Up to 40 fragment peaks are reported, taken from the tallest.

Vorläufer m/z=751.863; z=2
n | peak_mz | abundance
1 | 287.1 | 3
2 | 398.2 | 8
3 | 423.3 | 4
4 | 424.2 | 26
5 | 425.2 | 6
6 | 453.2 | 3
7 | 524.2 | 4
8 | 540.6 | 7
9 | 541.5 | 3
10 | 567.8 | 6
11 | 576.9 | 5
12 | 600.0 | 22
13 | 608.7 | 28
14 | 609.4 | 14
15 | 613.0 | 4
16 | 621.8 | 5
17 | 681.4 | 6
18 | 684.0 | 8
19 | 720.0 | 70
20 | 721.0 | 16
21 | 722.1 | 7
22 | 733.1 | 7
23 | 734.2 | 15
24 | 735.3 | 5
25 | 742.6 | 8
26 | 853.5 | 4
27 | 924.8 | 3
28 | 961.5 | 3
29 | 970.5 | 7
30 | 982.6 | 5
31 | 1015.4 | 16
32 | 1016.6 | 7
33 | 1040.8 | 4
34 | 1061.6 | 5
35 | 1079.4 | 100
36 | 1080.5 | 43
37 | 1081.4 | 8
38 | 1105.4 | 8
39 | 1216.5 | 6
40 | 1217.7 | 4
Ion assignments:
287.1 b2
423.3 y3
424.2 b3
425.2 b3 M+1
524.2 y4
600.0 y10-18^2
608.7 y10^2
853.5 y7
961.5 b8-18
1061.6 y9-18
1079.4 y9
1216.5 y10
1217.7 y10 M+1
Sequence: [Delta:H(2)C(2)]-FLHPEVTETM[Oxidation]EK (85%)
Modifications: an acetaldehyde adduct on the N-terminus and oxidation on M10
Calculated mass: 1501.7123 Da
Share of listed intensity explained: 42%
Bonds covered: 5 of 11
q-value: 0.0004
Protein: Ubiquitin-like protein 4A (UBL4A, P11441)
Residues: 142-153
Protein's organism: Homo sapiens

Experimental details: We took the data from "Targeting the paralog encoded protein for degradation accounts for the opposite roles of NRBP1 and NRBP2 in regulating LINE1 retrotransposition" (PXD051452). The sample is from Homo sapiens. Recorded for this sample: strain: MCF-7; material: cells; extract: immunoprecipitate, in-gel trypsin digest. The proteins underwent trypsin digestion. Expect fragment mass errors of up to 0.5 m/z.